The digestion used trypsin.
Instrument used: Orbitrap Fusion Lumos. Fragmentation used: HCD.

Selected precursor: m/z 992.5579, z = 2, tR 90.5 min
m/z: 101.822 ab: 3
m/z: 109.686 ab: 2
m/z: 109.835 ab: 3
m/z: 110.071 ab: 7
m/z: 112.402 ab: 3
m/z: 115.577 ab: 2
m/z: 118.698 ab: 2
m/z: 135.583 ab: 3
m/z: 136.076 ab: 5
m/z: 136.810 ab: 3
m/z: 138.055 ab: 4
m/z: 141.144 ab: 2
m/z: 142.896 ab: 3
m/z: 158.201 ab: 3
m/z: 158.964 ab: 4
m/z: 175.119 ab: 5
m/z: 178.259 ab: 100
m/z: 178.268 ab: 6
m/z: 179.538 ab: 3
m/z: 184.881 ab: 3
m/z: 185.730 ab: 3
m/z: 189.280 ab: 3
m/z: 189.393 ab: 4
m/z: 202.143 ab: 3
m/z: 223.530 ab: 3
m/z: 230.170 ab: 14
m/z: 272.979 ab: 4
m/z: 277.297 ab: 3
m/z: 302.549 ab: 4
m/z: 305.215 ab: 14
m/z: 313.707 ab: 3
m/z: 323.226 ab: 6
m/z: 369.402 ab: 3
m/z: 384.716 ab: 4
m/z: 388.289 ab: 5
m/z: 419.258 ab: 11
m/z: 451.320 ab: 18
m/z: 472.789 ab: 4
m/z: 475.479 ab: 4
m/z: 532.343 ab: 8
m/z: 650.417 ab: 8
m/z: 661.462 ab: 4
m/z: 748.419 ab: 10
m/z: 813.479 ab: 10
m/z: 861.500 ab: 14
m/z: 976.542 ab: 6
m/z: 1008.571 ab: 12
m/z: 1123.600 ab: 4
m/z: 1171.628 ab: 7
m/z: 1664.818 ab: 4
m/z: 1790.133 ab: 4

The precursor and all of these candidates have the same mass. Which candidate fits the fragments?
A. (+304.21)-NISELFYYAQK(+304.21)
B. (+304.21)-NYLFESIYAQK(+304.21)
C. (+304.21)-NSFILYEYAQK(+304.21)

Final answer: A, (+304.21)-NISELFYYAQK(+304.21). Ion types: b and y; matched: 11 for A, 5 for B and 5 for C.

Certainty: high
Peaks accounted for:
451.320: y1
305.215: whole tag
861.500: b5
1008.571: b6
419.258: b1
748.419: b4
813.479: y4
650.417: y3
532.343: b2
1171.628: b7
976.542: y5
136.076: Y immonium
1123.600: y6